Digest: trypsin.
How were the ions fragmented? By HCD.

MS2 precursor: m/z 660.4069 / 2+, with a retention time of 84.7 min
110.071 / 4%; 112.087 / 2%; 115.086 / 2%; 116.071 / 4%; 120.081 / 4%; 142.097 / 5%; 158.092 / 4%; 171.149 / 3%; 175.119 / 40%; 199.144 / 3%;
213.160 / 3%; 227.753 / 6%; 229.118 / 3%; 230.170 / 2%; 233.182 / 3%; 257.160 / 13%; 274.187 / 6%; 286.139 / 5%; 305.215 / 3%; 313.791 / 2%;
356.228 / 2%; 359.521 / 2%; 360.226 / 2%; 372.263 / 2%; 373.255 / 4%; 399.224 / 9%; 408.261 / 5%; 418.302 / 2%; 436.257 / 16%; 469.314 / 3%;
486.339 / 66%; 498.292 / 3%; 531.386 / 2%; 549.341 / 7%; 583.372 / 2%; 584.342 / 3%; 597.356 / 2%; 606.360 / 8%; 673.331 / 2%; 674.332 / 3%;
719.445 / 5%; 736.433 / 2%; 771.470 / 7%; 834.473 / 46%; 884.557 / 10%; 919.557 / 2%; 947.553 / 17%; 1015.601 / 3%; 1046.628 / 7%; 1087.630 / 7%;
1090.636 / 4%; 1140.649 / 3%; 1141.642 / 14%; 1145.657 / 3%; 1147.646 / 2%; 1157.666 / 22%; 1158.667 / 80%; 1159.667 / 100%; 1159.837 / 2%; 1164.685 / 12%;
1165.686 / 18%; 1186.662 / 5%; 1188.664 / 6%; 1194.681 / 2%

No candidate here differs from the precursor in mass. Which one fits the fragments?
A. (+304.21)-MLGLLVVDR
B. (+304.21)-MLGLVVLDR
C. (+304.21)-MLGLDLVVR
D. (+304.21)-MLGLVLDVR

C; (+304.21)-MLGLDLVVR. Matching b and y ions: 7 for A, 7 for B, 13 for C and 9 for D.

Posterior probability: 99%
Matched peaks: 112.087 [Imm-R-17]; 158.092 [y(1)-17]; 171.149 [internal-VV-28]; 175.119 [y(1)]; 199.144 [internal-VV]; 213.160 [internal-LV]; 229.118 [internal-LD]; 257.160 [y(2)-17]; 274.187 [y(2)]; 286.139 [internal-GLD]; 305.215 [tag ion]; 356.228 [y(3)-17]; 373.255 [y(3)]; 399.224 [internal-LGLD]; 408.261 [a(1)]; 436.257 [b(1)]; 469.314 [y(4)-17]; 486.339 [y(4)]; 549.341 [b(2)]; 584.342 [y(5)-17]; 606.360 [b(3)]; 719.445 [b(4)]; 771.470 [y(7)]; 834.473 [b(5)]; 884.557 [y(8)]; 919.557 [a(6)]; 947.553 [b(6)]; 1046.628 [b(7)]